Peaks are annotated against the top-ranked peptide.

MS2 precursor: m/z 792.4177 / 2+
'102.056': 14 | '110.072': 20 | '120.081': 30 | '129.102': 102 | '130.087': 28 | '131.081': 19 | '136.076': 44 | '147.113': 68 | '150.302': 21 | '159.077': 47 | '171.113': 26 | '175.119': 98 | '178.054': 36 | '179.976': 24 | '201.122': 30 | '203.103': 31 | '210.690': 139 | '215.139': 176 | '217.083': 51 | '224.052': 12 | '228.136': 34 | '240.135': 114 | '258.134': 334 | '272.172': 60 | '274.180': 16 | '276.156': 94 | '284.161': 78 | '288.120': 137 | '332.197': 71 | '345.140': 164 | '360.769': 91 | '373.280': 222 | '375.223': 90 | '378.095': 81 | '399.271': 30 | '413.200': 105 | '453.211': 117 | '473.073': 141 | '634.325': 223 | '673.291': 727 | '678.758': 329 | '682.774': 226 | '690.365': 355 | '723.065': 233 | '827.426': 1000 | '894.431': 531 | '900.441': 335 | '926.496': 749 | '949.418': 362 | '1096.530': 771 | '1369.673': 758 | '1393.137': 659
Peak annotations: 147.11 -> y1 +K, 276.16 -> y2 +E, 375.22 -> y3 +V, 690.37 -> y6 +DSL, 827.43 -> y7 +H, 926.50 -> y8 +V, 215.14 -> b2 +TL, 1096.53 -> b10, 129.10 -> y1-H2O, 130.09 -> y1-NH3, 284.16 -> b3-H2O, 413.20 -> b4-H2O, 201.12 -> int. LS, 217.08 -> int. SE, 228.14 -> int. QV, 345.14 -> int. SEQ, 453.21 -> int. HDSL, 102.06 -> imm(E), 110.07 -> imm(H)
Ranking:
1. TLSEQVVHDSLVEK (firm)
Mods: none; Molecular formula: C68H114N18O25; Monoisotopic mass: 1582.8203 Da; Bond coverage: 8 of 13; Protein: Chloroplast RNase J variant 1 (RNJ1, B2YFW5); Protein's organism: Chlamydomonas reinhardtii

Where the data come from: The sample was obtained from Chlamydomonas reinhardtii. Recorded for this sample: material: cells, membrane-enriched pellet; treatment: UV-B; time: 16 h; medium: High Salt Medium. Cleaved with trypsin. Data acquired on Q Exactive HF.